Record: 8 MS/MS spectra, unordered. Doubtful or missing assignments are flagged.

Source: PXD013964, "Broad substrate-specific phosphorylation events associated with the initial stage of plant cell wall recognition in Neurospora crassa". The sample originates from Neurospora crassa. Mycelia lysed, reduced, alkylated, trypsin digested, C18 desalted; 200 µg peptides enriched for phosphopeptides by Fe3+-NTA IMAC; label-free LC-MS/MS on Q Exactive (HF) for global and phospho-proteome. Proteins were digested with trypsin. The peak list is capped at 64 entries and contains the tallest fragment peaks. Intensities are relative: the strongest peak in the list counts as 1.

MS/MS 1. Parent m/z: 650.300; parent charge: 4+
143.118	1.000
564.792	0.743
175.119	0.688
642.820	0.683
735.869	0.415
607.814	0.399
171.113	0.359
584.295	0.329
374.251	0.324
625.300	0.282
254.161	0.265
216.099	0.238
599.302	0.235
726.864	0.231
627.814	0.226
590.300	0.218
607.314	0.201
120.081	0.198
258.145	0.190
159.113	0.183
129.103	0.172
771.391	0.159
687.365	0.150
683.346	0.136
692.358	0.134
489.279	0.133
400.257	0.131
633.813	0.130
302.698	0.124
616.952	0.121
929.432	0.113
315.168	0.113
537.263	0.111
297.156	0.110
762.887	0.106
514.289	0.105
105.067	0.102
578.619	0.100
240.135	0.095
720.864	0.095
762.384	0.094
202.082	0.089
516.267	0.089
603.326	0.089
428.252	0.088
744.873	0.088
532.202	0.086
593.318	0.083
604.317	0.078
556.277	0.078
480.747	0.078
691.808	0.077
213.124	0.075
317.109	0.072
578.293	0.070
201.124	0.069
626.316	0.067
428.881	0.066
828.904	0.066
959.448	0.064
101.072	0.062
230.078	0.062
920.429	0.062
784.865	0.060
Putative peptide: GLSGLSQSNDASVSS[Phospho]PAAERDDAKR
Confidence: very high
Modified residues: phosphorylation on S15; Theoretical neutral mass: 2597.1719 Da; Bond coverage: 14 of 24
Identified fragments:
- imm. Q, 101.072
- a2, 143.118
- b2, 171.113
- y1, 175.119
- internal LS, 201.124
- internal SN, 202.082
- internal SQ, 216.099
- internal ND, 230.078
- b3-H2O, 240.135
- b3, 258.145
- y7+++, 297.156
- b4, 315.168
- internal SND, 317.109
- y3, 374.251
- a5, 400.257
- b5, 428.252
- y8++, 480.747
- y4, 489.279
- y9++, 516.267
- y10-NH3++, 556.277
- y10++, 564.792
- y11-H3PO4++, 599.302
- b7-NH3, 626.316
- y12-H3PO4++, 642.820
- y12++, 691.808
- y13-H3PO4++, 692.358
- y14-H3PO4++, 735.869
- y15-H3PO4++, 771.391
- y14++, 784.865
- y16-H3PO4++, 828.904
- y18-H3PO4++, 929.432
- b10, 959.448

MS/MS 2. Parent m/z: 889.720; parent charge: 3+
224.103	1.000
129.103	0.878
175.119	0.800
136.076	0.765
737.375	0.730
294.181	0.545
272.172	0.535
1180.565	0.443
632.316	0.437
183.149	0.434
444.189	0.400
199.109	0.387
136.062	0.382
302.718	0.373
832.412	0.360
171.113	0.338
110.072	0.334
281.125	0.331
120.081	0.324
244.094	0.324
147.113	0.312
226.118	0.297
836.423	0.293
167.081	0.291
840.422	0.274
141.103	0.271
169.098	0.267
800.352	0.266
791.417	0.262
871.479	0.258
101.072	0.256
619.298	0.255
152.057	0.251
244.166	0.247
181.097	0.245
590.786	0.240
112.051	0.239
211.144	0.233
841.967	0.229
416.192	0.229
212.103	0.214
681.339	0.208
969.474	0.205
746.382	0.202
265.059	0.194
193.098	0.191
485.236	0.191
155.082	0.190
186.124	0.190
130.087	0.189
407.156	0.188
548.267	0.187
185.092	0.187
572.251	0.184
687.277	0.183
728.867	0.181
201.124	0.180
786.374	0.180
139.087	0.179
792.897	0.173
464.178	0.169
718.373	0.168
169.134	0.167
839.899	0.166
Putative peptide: S[Phospho]PGGYQDIPTPIT[Phospho]PNHNVAMNQR
Confidence: high
Modified residues: phosphorylation on S1 and phosphorylation on T13; Theoretical neutral mass: 2666.1350 Da; Bond coverage: 9 of 22
Identified fragments:
- imm. Q, 101.072
- imm. H, 110.072
- imm. Y, 136.076
- internal PG, 155.082
- b2-H3PO4, 167.081
- internal VA, 171.113
- y1, 175.119
- internal PT-H2O, 181.097
- internal IP-CO, 183.149
- internal PT, 199.109
- internal IP, 211.144
- internal PN, 212.103
- b3-H3PO4, 224.103
- internal QD, 244.094
- b2, 265.059
- b4-H3PO4, 281.125
- internal YQD, 407.156
- b5-H3PO4, 444.189
- internal GYQD, 464.178
- y8++, 485.236
- y4, 548.267
- b6-H3PO4, 572.251
- y10++, 590.786
- y5, 619.298
- y11-H3PO4++, 632.316
- b7-H3PO4, 687.277
- y6, 718.373
- y13-H3PO4++, 737.375
- y13++, 786.374
- b8-H3PO4, 800.352
- y7, 832.412
- y15-H3PO4++, 836.423
- y8, 969.474
- y10, 1180.565

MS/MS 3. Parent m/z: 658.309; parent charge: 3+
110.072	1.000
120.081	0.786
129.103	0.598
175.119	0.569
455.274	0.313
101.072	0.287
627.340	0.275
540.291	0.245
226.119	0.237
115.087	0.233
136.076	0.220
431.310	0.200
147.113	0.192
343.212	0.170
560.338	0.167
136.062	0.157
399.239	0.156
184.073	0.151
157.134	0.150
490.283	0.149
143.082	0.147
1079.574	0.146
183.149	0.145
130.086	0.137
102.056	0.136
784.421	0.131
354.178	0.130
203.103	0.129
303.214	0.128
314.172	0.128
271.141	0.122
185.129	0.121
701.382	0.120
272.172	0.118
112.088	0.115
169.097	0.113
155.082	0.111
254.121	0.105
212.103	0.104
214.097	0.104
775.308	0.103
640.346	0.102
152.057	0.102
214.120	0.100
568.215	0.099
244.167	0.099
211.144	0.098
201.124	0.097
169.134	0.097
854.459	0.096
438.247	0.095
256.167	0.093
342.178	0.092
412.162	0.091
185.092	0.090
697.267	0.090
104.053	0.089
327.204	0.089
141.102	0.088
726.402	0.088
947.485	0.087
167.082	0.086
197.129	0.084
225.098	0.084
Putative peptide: EYHSS[Phospho]PIPQQVHFPAR
Confidence: moderate
Alternatives: EYHS[Phospho]SPIPQQVHFPAR [very low]
Positional isomers that this scan does not fully resolve.
Identified fragments, assuming the first:
- imm. Q, 101.072
- a1, 102.056
- imm. H, 110.072
- imm. R-NH3, 112.088
- imm. F, 120.081
- imm. Y, 136.076
- y1, 175.119
- y5++, 314.172
- y3, 343.212
- internal PQQ, 354.178
- b3-H2O, 412.162
- y4, 490.283
- y9++, 540.291
- y5, 627.340
- y6, 726.402
- y7, 854.459
- y9, 1079.574

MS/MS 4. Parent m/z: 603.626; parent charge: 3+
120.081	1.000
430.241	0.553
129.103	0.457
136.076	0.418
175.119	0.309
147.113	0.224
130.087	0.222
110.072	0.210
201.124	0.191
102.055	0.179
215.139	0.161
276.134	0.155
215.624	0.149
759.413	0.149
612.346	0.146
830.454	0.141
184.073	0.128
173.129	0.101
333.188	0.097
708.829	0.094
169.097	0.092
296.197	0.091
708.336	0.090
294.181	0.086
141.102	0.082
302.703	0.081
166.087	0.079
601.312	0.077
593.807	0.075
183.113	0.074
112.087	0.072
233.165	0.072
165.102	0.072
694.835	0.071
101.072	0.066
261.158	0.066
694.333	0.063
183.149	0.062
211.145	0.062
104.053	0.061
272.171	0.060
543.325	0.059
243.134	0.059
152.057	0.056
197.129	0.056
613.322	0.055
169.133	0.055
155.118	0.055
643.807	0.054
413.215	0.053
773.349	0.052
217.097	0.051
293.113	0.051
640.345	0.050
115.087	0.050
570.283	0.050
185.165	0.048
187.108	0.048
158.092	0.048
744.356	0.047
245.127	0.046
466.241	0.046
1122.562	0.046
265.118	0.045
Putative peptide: ISLFQYEAFS[Phospho]LPASR
Confidence: very high
Modified residues: phosphorylation on S10; Theoretical neutral mass: 1807.8546 Da; Bond coverage: 5 of 14
Identified fragments:
- imm. Q, 101.072
- imm. E, 102.055
- imm. R-NH3, 112.087
- imm. F, 120.081
- imm. Y, 136.076
- internal PA-CO, 141.102
- y1-NH3, 158.092
- internal PA, 169.097
- a2, 173.129
- y1, 175.119
- b2-H2O, 183.113
- internal LP-CO, 183.149
- b2, 201.124
- internal LP, 211.145
- y4++, 215.624
- internal LF-CO, 233.165
- y2-NH3, 245.127
- internal LF, 261.158
- internal YE-CO, 265.118
- internal FQ, 276.134
- internal YE, 293.113
- b3-H2O, 296.197
- y3, 333.188
- y4-NH3, 413.215
- y4, 430.241
- y5, 543.325
- y6-H3PO4, 612.346
- y7-H3PO4, 759.413
- y8-H3PO4, 830.454
- y10-H3PO4, 1122.562

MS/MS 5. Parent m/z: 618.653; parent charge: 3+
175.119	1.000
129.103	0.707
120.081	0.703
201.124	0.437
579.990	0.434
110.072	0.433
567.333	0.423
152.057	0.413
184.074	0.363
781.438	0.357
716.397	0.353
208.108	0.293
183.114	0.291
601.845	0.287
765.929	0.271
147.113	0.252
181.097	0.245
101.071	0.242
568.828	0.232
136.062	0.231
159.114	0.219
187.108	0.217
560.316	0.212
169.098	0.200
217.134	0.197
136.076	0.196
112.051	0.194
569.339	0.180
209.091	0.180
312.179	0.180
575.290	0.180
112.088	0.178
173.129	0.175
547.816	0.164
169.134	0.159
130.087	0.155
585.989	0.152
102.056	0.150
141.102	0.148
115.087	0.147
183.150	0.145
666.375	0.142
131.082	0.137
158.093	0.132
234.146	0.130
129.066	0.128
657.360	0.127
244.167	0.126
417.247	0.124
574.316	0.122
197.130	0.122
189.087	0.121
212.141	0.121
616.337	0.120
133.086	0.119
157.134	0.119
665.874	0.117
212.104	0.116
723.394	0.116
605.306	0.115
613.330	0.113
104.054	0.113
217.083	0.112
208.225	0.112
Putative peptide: QPVTQS[Phospho]PVRPALSHTR
Confidence: very high
Modified residues: phosphorylation on S6; Theoretical neutral mass: 1852.9309 Da; Bond coverage: 4 of 15
Identified fragments:
- a1, 101.071
- imm. H, 110.072
- imm. R-NH3, 112.088
- y1-NH3, 158.093
- y1, 175.119
- b2-H2O, 208.108
- b2-NH3, 209.091
- y10++, 567.333
- precursor-H3PO4+++, 585.989
- y11-H3PO4++, 601.845
- y5, 613.330
- y12-H3PO4++, 665.874
- y6-H2O, 666.375
- y13-H3PO4++, 716.397
- y14-H3PO4++, 765.929
- y7, 781.438

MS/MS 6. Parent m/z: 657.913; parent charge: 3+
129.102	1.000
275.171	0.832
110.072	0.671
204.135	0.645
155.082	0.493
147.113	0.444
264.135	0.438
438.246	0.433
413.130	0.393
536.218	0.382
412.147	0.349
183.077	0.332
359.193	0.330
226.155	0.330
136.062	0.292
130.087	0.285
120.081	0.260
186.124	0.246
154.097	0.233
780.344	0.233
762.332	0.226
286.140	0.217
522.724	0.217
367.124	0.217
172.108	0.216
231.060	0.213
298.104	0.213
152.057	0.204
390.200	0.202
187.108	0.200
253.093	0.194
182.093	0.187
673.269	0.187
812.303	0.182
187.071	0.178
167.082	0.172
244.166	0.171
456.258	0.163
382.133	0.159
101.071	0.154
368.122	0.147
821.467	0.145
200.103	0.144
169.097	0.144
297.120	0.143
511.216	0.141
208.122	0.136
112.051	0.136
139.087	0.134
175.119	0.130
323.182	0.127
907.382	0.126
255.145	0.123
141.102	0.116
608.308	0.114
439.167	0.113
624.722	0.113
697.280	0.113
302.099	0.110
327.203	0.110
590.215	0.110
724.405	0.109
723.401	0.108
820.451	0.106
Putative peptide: QADDVADDHDDS[Phospho]AFDAGK
Confidence: very high
Modified residues: phosphorylation on S12; Theoretical neutral mass: 1970.7167 Da; Bond coverage: 6 of 17
Identified fragments:
- a1, 101.071
- imm. H, 110.072
- imm. F, 120.081
- y1-H2O, 129.102
- y1-NH3, 130.087
- y1, 147.113
- a2, 172.108
- b2-H2O, 182.093
- b2-NH3, 183.077
- y2-H2O, 186.124
- internal AD, 187.071
- y2-NH3, 187.108
- b2, 200.103
- y2, 204.135
- internal DD, 231.060
- internal DH, 253.093
- y3, 275.171
- internal DVA, 286.140
- b3-H2O, 297.120
- b3-NH3, 298.104
- internal ADD, 302.099
- internal DDH, 368.122
- y4, 390.200
- b4-H2O, 412.147
- b4-NH3, 413.130
- b5-H2O, 511.216
- y10-H3PO4++, 522.724
- b11-H2O++, 590.215
- y6, 608.308
- y13-H3PO4++, 673.269
- b7-H2O, 697.280
- b8-H2O, 812.303
- y9-H3PO4, 907.382

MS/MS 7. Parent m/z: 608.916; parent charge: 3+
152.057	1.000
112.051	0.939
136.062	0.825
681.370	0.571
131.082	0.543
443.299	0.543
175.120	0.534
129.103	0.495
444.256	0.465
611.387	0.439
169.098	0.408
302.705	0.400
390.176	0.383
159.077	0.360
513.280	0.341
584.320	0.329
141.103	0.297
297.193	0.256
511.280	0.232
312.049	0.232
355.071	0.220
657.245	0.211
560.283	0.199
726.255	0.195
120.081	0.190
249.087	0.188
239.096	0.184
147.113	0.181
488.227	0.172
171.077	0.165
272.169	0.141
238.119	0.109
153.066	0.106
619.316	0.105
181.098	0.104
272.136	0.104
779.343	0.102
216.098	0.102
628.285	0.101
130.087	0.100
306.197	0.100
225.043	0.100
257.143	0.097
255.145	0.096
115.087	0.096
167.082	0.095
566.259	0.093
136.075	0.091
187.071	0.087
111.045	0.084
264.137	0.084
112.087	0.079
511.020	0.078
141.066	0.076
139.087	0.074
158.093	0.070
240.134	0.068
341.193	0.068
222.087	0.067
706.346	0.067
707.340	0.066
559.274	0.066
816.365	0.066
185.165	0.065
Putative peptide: RDS[Phospho]FASSTNPAS[Phospho]PTAR
Confidence: high
Modified residues: phosphorylation on S3 and phosphorylation on S12; Theoretical neutral mass: 1823.7241 Da; Bond coverage: 5 of 15
Identified fragments:
- imm. R-NH3, 112.087
- imm. F, 120.081
- y1-NH3, 158.093
- y1, 175.120
- y5-H3PO4++, 257.143
- b2, 272.136
- y7-H3PO4++, 341.193
- y7++, 390.176
- y4, 444.256
- b4-H3PO4, 488.227
- y5-H3PO4, 513.280
- y6-H3PO4, 584.320
- b5, 657.245
- y7-H3PO4, 681.370
- b6-H2O, 726.255
- y7, 779.343

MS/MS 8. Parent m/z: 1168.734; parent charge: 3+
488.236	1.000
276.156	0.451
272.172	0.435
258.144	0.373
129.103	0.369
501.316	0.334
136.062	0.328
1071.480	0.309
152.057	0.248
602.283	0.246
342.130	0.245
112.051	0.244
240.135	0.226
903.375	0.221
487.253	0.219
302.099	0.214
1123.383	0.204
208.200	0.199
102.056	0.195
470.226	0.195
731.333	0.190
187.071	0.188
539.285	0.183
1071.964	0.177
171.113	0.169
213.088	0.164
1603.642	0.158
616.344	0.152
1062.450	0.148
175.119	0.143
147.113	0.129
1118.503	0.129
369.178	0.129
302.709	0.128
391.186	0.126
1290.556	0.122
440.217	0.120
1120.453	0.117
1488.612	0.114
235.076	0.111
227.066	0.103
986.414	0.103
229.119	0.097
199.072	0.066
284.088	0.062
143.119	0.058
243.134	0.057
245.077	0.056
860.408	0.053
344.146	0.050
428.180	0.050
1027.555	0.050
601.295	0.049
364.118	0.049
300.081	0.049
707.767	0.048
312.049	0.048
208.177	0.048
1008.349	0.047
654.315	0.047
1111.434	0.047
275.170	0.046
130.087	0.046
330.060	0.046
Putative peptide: VASM[Oxidation]EEDDDDLEDGEIDDS[Phospho]ES[Phospho]EGDENPDEK
Confidence: high
Modified residues: oxidation on M4, phosphorylation on S19 and phosphorylation on S21; Theoretical neutral mass: 3503.1652 Da; Bond coverage: 11 of 29
Identified fragments:
- imm. E, 102.056
- y1-H2O, 129.103
- y1-NH3, 130.087
- a2, 143.119
- y1, 147.113
- b2, 171.113
- b3-H2O, 240.135
- b3, 258.144
- y2, 276.156
- internal EDG-H2O, 284.088
- internal EDG, 302.099
- internal PDE, 342.130
- internal DDL, 344.146
- internal SM[Oxidation]E, 364.118
- y3, 391.186
- y4-H2O, 470.226
- y4, 488.236
- y5, 602.283
- y6, 731.333
- y8, 903.375
- b9, 1008.349
- b10, 1123.383